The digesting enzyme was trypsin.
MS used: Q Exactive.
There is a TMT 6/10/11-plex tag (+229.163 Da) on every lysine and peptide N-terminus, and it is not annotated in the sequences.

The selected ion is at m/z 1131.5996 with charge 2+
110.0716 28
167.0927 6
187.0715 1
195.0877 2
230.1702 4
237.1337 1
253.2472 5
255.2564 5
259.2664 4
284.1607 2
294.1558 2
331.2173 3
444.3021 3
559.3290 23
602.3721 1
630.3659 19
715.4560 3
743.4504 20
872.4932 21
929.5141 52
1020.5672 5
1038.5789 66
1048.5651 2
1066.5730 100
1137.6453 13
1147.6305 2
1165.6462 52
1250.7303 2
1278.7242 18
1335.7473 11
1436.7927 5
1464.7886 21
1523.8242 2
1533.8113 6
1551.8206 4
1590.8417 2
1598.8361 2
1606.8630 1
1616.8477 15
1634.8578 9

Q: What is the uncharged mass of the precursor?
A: Computed: 2261.185 Da. Method: (m/z − 1.00728) × 2.

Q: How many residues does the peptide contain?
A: 19 residues long.

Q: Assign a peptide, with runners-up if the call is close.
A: TLDAIEGHVLGESTLMAIY
Reliability: 99%
Could also be: -

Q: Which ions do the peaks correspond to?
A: b1 +T 331.2173, b2 +L 444.3021, b3 +D 559.3290, b4 +A 630.3659, b5 +I 743.4504, b6 +E 872.4932, b7 +G 929.5141, b8 +H 1066.5730, b9 +V 1165.6462, b10 +L 1278.7242, b11 +G 1335.7473, b12 +E 1464.7886, b13 +S 1551.8206, b8-H2O 1048.5651, b9-H2O 1147.6305, b13-H2O 1533.8113, b14-H2O 1634.8578, a4 602.3721, a5 715.4560, a8 1038.5789, a9 1137.6453, a10 1250.7303, a12 1436.7927, a13 1523.8242, int. GH-CO 167.0927, int. DA 187.0715, int. GH 195.0877, int. HV 237.1337, int. GHV 294.1558, imm H 110.0716, cleaved tag 230.1702

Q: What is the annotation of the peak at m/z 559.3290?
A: Peak at m/z 559.3290, assigned b3: the first 3 residues (TLD), charge 1+.